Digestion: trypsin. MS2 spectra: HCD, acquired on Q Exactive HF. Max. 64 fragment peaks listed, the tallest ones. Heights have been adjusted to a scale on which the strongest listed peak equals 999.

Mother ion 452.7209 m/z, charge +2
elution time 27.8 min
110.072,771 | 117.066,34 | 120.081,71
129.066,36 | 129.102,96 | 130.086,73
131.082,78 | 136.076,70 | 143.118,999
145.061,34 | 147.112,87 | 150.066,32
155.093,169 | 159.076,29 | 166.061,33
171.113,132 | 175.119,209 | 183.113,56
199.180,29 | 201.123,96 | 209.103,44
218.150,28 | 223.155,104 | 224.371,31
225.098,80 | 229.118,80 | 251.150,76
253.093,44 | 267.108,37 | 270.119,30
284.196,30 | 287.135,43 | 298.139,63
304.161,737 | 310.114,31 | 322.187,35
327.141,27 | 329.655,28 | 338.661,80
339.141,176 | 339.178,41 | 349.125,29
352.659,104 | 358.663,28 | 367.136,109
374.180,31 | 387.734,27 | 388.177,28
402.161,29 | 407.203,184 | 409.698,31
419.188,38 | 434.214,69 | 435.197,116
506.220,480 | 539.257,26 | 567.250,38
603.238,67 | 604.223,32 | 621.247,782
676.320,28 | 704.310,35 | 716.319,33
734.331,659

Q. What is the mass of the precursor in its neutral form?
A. Take the m/z, subtract 1.00728, multiply what remains by 2, and you get 903.427 Da.

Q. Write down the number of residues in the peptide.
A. 8 residues.

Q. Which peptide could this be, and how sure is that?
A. GLLDSDER (99%)

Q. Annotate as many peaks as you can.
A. 143.12 [a2], 171.11 [b2], 175.12 [y1], 201.12 [internal LD-CO], 229.12 [internal LD], 284.20 [b3], 287.14 [y2-NH3], 304.16 [y2], 358.66 [y6-H2O²⁺], 402.16 [y3-NH3], 419.19 [y3], 506.22 [y4], 603.24 [y5-H2O], 604.22 [y5-NH3], 621.25 [y5], 716.32 [y6-H2O], 734.33 [y6]

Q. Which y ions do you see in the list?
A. y1, y2, y3, y4, y5 and y6.

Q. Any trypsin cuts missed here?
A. No missed cleavages.